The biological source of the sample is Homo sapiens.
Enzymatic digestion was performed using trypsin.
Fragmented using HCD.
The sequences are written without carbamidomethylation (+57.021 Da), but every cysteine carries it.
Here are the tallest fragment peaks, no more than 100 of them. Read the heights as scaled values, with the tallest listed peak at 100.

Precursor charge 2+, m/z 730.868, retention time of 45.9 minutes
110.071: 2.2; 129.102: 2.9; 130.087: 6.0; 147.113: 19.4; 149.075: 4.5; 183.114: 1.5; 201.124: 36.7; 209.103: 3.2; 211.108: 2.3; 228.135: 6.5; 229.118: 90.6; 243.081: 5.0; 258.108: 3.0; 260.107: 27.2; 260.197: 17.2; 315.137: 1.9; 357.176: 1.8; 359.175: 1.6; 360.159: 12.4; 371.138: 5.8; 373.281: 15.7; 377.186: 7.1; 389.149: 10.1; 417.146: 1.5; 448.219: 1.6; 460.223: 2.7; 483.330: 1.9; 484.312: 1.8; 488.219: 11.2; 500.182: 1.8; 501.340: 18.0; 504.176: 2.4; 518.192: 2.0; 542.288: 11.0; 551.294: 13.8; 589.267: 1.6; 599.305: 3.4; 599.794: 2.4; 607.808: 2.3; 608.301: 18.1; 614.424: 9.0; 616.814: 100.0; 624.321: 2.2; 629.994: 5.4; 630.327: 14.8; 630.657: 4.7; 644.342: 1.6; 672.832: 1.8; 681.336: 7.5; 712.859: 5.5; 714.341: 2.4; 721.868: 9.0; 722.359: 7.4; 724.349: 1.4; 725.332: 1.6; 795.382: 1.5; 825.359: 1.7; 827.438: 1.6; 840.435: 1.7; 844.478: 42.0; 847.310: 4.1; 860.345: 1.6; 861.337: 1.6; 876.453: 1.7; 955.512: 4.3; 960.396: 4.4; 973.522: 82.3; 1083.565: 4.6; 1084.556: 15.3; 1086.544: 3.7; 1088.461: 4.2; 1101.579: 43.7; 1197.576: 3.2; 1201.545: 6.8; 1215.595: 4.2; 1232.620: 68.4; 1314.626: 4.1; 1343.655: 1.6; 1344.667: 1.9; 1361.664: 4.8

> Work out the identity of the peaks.
147.113 [y1], 260.197 [y2], 373.281 [y3], 501.340 [y4], 614.424 [y5], 844.478 [y7], 973.522 [y8], 1101.579 [y9], 551.294 [y9²⁺], 1232.620 [y10], 616.814 [y10²⁺], 1361.664 [y11], 681.336 [y11²⁺], 229.118 [b2], 360.159 [b3], 488.219 [b4], 847.310 [b7], 960.396 [b8], 1088.461 [b9], 1201.545 [b10], 1314.626 [b11], 129.102 [y1-H2O], 130.087 [y1-NH3], 483.330 [y4-H2O], 484.312 [y4-NH3], 955.512 [y8-H2O], 1083.565 [y9-H2O], 1084.556 [y9-NH3], 542.288 [y9-H2O²⁺], 1215.595 [y10-NH3], 607.808 [y10-H2O²⁺], 608.301 [y10-NH3²⁺], 1343.655 [y11-H2O], 211.108 [b2-H2O], 201.124 [a2], 460.223 [a4], 721.868 [p-H2O²⁺], 722.359 [p-NH3²⁺], 258.108 [int QE], 260.107 [int MQ], 357.176 [int DIQ], 389.149 [int Q[Deamidated]MQ], 504.176 [int MQED], 518.192 [int Q[Deamidated]MQE], 1344.667 [y11-H2O iso1]

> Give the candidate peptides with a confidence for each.
VQ[Deamidated]MQEDDIQLLK
Match probability: 99%

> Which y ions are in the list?
y1, y2, y3, y4, y5, y7, y8, y9, y10 and y11.

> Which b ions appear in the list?
b2, b3, b4, b7, b8, b9, b10 and b11.

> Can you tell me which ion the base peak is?
m/z 616.814 is identified as y10²⁺, representing the last 10 residues (MQEDDIQLLK), charge 2+.

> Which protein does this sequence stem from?
Echinoderm microtubule-associated protein-like 1 (EML1, O00423), residues 45 to 56.